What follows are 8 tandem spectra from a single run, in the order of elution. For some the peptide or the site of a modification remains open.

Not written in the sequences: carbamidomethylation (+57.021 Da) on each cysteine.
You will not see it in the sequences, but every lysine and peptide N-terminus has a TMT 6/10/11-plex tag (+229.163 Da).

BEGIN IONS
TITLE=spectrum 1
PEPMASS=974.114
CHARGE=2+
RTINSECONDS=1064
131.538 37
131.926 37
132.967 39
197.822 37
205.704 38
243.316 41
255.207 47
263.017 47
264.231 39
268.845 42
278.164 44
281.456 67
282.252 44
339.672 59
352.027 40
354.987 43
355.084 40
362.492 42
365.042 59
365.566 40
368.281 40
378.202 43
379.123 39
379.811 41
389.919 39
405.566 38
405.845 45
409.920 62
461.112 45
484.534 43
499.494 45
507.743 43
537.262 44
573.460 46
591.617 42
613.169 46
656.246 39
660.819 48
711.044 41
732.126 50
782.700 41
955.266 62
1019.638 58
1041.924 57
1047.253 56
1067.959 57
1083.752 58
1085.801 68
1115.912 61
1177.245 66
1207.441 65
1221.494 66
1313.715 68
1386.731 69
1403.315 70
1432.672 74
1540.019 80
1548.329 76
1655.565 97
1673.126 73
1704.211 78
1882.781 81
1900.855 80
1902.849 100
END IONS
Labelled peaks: -
Peptide matches: no reliable match

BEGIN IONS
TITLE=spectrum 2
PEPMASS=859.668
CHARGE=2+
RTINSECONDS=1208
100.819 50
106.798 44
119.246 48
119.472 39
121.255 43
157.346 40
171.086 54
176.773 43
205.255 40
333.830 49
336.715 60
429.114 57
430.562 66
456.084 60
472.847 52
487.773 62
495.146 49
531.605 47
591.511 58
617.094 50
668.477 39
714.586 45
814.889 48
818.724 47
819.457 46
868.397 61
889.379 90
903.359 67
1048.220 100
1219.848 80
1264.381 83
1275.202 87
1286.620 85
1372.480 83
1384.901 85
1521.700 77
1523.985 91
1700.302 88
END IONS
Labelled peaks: -
Peptide matches: unidentified

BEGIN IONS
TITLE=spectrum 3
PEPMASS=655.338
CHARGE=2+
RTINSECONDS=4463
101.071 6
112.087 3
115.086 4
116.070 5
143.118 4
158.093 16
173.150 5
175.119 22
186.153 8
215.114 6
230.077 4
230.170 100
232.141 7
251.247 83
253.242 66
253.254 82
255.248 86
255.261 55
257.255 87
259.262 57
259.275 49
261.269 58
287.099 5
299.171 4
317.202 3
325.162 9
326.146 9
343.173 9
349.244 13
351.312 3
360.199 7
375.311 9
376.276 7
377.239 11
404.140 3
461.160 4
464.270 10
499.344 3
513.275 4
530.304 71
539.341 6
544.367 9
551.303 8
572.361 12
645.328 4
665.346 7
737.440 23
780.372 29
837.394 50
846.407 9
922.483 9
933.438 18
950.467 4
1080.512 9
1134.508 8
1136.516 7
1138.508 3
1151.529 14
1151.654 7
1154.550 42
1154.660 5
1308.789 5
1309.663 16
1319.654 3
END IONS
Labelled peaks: -
Peptide matches: unknown

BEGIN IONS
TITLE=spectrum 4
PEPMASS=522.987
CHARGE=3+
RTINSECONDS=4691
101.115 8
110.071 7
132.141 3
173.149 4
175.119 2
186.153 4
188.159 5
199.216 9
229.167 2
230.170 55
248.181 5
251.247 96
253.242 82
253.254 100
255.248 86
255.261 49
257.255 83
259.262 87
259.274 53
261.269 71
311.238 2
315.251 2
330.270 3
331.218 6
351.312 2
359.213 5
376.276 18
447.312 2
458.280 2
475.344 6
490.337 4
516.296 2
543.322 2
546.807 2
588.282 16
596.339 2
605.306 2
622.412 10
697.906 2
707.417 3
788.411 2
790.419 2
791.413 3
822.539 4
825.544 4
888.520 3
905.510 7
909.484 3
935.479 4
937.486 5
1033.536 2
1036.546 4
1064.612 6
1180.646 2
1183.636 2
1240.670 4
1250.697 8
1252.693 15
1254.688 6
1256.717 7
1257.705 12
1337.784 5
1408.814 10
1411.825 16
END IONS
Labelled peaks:
| m/z | ion |
|---|---|
| 376.276 | y1 +K |
| 475.344 | y2 +V |
| 622.412 | y3 +F |
| 490.337 | y4^2 +K |
| 359.213 | b1 +E |
| 588.282 | b3 +ND |
| 546.807 | b5^2 +KF |
| 596.339 | b6^2 +V |
| 331.218 | a1 |
| 230.170 | intact tag |
Peptide matches:
#1 ENDKFVK, probability 0.75

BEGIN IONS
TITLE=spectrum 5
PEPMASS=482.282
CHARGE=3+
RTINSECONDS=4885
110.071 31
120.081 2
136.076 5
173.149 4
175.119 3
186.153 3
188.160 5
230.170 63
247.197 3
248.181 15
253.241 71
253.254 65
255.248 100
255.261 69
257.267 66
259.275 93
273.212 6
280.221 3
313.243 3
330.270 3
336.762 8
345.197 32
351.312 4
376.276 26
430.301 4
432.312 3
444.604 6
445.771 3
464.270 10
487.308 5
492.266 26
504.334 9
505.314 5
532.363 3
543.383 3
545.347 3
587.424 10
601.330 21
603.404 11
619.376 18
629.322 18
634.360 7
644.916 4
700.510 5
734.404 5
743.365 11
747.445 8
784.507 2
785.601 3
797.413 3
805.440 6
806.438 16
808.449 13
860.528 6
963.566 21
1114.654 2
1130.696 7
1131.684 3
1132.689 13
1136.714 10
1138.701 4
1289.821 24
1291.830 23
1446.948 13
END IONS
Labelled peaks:
| m/z | ion |
|---|---|
| 376.276 | y1 +K |
| 504.334 | y2 +Q |
| 603.404 | y3 +V |
| 345.197 | b1 +D |
| 492.266 | b2 +F |
| 629.322 | b3 +H |
| 743.365 | b4 +N |
| 487.308 | y2-NH3 |
| 464.270 | a2 |
| 601.330 | a3 |
| 110.071 | immonium H |
| 120.081 | immonium F |
| 230.170 | intact tag |
Peptide matches:
#1 DFHNVVQK, probability 0.95

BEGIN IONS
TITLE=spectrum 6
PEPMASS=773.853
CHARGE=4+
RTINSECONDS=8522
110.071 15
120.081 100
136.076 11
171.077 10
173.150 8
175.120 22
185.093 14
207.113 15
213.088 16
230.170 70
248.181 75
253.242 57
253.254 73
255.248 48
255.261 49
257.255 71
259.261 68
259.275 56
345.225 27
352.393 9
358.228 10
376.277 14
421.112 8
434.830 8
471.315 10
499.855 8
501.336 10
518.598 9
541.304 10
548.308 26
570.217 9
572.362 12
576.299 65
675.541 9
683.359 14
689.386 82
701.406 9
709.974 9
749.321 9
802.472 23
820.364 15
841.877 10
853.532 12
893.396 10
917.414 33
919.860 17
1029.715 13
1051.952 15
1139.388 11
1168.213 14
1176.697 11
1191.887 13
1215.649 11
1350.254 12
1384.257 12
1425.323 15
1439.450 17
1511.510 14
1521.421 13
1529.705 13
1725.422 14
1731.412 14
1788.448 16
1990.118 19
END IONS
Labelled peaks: -
Peptide matches: no reliable match
Some peaks fit a peptide that may have been co-isolated: TNMLLQLDGSTPACEDIGR/3 at m/z 774.05, with y1 175.120, y3 345.225, b3 576.299, b4 689.386, y6 749.321, b5 802.472, y7 820.364, y8 917.414

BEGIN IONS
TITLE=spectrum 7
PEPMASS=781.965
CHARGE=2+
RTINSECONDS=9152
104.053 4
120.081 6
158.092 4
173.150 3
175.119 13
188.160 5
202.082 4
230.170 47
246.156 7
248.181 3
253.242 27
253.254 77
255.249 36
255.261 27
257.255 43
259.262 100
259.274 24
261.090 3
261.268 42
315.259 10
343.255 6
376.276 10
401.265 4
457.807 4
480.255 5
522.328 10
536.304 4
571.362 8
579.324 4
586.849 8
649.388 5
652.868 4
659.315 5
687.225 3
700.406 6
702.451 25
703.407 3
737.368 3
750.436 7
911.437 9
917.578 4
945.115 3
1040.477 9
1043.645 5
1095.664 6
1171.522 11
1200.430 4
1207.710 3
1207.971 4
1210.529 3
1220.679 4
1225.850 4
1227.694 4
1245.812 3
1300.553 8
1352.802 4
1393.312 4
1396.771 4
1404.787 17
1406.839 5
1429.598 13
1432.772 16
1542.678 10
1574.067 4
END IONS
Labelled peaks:
| m/z | ion |
|---|---|
| 376.276 | y1 +K |
| 536.304 | y2 +C |
| 649.388 | y3 +L |
| 750.436 | y4 +T |
| 1220.679 | y8 |
| 343.255 | b1 +I |
| 571.362 | b3 +LD |
| 700.406 | b4 +E |
| 315.259 | a1 |
| 230.170 | intact tag |
Peptide matches:
#1 ILDELTLCK, probability 0.85

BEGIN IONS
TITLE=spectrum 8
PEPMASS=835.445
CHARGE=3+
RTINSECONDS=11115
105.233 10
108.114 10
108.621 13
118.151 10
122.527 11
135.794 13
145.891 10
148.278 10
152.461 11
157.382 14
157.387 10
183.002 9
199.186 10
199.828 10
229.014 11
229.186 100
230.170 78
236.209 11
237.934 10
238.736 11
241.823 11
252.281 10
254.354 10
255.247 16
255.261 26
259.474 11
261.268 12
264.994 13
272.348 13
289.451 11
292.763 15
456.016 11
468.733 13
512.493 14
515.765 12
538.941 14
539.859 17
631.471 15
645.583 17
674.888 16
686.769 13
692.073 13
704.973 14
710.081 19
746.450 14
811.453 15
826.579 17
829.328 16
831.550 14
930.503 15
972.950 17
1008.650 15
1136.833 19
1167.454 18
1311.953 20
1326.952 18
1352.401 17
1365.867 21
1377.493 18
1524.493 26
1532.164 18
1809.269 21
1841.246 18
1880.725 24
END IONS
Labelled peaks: -
Peptide matches: not identified

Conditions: The sample comes from Mytilus galloprovincialis. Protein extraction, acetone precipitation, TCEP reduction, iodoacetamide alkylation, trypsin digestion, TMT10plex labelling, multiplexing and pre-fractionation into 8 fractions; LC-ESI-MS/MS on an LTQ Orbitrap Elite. Experimental condition: material: oocytes; multiplexed conditions: seawater control, DMSO 1.5 M, ethylene glycol 1.5 M, each cryoprotectant with flash freezing or monitored slow freezing; fraction: 5. The proteins underwent trypsin digestion. Acquired on LTQ Orbitrap Elite.